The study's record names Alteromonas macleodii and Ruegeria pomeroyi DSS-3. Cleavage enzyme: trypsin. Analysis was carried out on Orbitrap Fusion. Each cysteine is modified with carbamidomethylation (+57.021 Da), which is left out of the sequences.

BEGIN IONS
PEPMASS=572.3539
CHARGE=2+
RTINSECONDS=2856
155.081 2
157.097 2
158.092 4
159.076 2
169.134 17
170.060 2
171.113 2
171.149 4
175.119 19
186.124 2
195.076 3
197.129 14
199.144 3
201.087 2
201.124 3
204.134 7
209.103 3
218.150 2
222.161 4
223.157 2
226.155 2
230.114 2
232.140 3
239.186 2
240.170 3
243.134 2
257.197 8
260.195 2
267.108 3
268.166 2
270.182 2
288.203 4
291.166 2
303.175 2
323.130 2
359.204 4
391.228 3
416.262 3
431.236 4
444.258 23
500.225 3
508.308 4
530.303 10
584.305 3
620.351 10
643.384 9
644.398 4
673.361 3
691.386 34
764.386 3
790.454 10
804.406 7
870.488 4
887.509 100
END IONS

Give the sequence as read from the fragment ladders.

Precursor at m/z 572.3539 and 2+, hence neutral mass 1142.693 Da.

Reading the y ions from the C-terminus, with water plus a proton (19.018) as the start:
y1 175.119: +156.101 = R
y2 232.140: +57.021 = G
y3 303.175: +71.035 = A
y4 416.262: +113.087 = L/I
y6 620.351: +204.089 = possibly F + G (order not shown)
y7 691.386: +71.035 = A
y8 790.454: +99.068 = V
y9 887.509: +97.055 = P
From the last y ion up to MH+: 256.19 = a gap consistent with K + K

Together the steps give [gap 256.19]PVA[gap 204.089]LAGR, with each open stretch written as its mass. L = Leu or Ile.

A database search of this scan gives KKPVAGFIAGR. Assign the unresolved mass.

The gap of 256.19 is KK, calculated 256.190.
The gap of 204.089 is GF, calculated 204.090.
The whole peptide comes to 1142.692 Da, against 1142.693 measured.

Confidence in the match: secure
Peak assignments:
  887.509 y(9)
  691.386 y(7)
  444.258 y(9)(2+)
  175.119 y(1)
  169.134 int. PV-CO
  197.129 int. PV
  790.454 y(8)
  620.351 y(6)
  257.197 b(2)
  508.308 y(10)(2+)
  158.092 y(1)-NH3
  870.488 y(9)-NH3
  240.170 b(2)-NH3
  416.262 y(4)
  232.140 y(2)
  226.155 int. KP
  268.166 int. PVA
  171.113 int. VA
  303.175 y(3)
  239.186 b(2)-H2O